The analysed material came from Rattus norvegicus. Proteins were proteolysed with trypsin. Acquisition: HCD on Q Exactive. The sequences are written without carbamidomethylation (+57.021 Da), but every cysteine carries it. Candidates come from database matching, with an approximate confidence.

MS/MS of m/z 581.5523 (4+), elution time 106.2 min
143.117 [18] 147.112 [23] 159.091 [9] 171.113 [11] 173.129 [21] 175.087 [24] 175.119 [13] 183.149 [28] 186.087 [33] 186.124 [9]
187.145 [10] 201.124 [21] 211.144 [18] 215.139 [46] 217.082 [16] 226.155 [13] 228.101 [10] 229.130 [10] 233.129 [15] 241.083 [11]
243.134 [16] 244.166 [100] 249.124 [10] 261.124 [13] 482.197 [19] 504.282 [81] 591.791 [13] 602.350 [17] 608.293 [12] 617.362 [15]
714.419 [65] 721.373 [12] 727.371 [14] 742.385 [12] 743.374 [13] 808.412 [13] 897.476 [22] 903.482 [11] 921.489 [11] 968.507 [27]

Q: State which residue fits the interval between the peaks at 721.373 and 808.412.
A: With a residue mass of 87.032, serine (S) matches the gap of 87.039.

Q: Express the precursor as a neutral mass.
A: It comes to 2322.180 Da, via (m/z − 1.00728) × 4.

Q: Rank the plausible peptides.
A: GLYHHLSLCTLGQEPLPYPK 0.99

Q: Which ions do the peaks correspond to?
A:
a(2): 143.12
y(1): 147.11
b(2): 171.11
int. LS-28: 173.13
int. PL-28: 183.15
int. GQ: 186.09
int. TL-28: 187.15
int. LS: 201.12
int. PL: 211.14
int. TL: 215.14
y(2)-18: 226.16
int. PY-28: 233.13
y(2): 244.17
int. PY: 261.12
y(4): 504.28
b(10)(2+): 591.79
b(5): 608.29
y(5): 617.36
y(6): 714.42
b(6): 721.37
b(7): 808.41
b(8)-18: 903.48
b(8): 921.49